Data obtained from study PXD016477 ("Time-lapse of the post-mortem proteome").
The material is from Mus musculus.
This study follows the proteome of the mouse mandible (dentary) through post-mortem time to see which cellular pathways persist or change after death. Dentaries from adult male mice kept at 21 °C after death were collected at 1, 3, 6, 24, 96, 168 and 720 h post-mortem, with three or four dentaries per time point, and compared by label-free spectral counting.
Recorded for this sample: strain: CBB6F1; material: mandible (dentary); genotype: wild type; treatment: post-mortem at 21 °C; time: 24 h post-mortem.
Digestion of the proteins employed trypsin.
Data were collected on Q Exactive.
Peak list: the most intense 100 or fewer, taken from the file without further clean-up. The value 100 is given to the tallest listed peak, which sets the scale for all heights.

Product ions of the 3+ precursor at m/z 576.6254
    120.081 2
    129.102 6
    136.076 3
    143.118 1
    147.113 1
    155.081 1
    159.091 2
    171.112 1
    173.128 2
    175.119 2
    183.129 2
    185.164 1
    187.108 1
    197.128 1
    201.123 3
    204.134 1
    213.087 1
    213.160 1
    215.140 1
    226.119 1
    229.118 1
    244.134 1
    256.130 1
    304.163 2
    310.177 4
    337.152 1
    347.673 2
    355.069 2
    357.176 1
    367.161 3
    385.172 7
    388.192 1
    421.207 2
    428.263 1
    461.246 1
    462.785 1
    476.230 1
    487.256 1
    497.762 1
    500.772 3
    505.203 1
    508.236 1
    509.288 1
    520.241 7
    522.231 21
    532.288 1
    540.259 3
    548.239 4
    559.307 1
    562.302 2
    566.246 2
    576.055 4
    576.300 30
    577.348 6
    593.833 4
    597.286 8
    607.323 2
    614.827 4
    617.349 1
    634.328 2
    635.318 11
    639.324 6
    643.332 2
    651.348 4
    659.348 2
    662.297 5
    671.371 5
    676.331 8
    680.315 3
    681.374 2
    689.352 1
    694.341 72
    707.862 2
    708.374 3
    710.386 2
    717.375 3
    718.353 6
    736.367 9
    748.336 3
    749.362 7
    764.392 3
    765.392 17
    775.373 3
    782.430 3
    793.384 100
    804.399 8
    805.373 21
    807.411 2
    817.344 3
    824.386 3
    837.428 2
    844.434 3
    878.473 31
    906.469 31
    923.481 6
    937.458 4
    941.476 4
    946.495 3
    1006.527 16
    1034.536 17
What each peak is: y1 (147.113), y2 (310.177), y5 (597.286), y6 (694.341), y6²⁺ (347.673), b4 (522.231), b5 (635.318), b6 (736.367), b7 (793.384), b8 (906.469), b9 (1034.536), y1-H2O (129.102), y3-H2O (421.207), y6-H2O (676.331), y7-NH3 (805.373), b4-NH3 (505.203), b6-H2O (718.353), b7-H2O (775.373), b7-H2O²⁺ (388.192), a5 (607.323), a7 (765.392), a8 (878.473), a9 (1006.527), int GL-CO (143.118), int PG (155.081), int GL (171.112), int IT-H2O (197.128), int DI-CO (201.123), int IT (215.140), int QP (226.119), int DI (229.118), int PGT (256.130), int PGTE (385.172), int PGTEY (548.239), Y immonium (136.076)
Likeliest peptide: SRYDITGLQPGTEYK 0.99
Calculated monoisotopic mass: 1726.8526 Da
Matched intensity: 68%
Bond coverage: 9 of 14
Species: Mus musculus
Observed mass: 1726.854 Da
Stretches of unproven order: S1-D4, G11-E13